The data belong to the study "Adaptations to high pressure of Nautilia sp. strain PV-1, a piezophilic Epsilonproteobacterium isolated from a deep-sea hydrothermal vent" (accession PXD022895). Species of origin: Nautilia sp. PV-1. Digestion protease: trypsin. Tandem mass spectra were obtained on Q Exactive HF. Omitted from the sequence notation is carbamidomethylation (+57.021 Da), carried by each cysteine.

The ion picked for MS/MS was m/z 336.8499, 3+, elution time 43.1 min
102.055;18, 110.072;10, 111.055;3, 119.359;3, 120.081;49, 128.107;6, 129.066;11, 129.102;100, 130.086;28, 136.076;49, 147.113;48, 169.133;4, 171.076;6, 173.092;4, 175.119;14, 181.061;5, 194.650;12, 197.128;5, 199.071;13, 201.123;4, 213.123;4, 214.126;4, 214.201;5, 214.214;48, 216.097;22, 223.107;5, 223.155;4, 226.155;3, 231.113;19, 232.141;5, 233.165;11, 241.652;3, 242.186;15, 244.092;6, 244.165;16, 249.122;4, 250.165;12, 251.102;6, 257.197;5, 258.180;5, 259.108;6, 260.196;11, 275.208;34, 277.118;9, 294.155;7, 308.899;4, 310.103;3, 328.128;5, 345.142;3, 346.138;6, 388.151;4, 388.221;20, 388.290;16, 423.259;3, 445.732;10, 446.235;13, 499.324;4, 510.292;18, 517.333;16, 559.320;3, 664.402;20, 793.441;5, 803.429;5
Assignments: 102.055 = imm E | 120.081 = imm F | 129.102 = y1-H2O | 130.086 = y1-NH3 | 147.113 = y1 | 194.650 = y3++ | 199.071 = b2-NH3 | 216.097 = b2 | 250.165 = y4-H2O++ | 257.197 = y2-H2O | 258.180 = y2-NH3 | 275.208 = y2 | 345.142 = b3 | 388.221 = y6-H2O++ | 388.290 = y3 | 445.732 = y7-NH3++ | 499.324 = y4-H2O | 517.333 = y4 | 664.402 = y5 | 793.441 = y6
Candidates, best first:
1. TNEFEIKK: near certain, 99%
Molecular formula: C45H73N11O15; Monoisotopic mass: 1007.5288 Da; Explained intensity: 54%; Protein match: ATPase associated with various cellular activities, AAA_3 (NAMH_0439, B9L899); Residues: 94-101